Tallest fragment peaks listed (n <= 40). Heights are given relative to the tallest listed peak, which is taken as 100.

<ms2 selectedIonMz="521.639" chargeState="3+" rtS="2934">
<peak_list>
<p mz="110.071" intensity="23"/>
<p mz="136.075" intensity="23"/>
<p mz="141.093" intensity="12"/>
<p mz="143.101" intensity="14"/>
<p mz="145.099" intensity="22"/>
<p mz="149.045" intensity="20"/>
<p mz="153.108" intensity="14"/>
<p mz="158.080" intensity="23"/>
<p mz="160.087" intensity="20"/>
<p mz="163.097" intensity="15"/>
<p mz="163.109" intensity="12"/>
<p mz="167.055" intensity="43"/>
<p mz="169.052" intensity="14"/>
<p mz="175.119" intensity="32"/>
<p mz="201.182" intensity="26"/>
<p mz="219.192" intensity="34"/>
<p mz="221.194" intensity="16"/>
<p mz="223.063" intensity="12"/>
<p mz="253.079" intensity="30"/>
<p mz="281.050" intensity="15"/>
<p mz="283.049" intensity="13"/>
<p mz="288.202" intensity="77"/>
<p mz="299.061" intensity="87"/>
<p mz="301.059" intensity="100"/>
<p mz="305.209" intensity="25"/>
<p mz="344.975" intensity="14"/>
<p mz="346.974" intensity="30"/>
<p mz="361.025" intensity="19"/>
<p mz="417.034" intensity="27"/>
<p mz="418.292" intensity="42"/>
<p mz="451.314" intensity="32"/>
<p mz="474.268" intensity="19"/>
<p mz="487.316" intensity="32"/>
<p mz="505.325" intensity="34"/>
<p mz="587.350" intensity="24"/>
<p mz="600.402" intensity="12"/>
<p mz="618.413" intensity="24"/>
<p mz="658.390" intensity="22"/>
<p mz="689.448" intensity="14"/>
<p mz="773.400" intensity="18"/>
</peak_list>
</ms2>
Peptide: [+304.2054]-ISLATN[+0.9840]ALADLR
Estimated confidence: strong
Share of listed intensity explained: 32%
Cleavages seen: 10 of 11
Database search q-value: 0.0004
Stretches of unproven order: A9-D10
Marked peaks:
- 175.12: y1
- 288.20: y2
- 418.29: b1
- 474.27: y4
- 487.32: b2-H2O
- 505.33: b2
- 587.35: y5
- 600.40: b3-H2O
- 618.41: b3
- 658.39: y6
- 689.45: b4
- 773.40: y7

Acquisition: Organism(s): Penaeus vannamei. Sample details: material: hepatopancreas; treatment: white spot syndrome virus infection; time: 12 h post infection. enzyme=trypsin. Acquisition instrument: Q Exactive HF.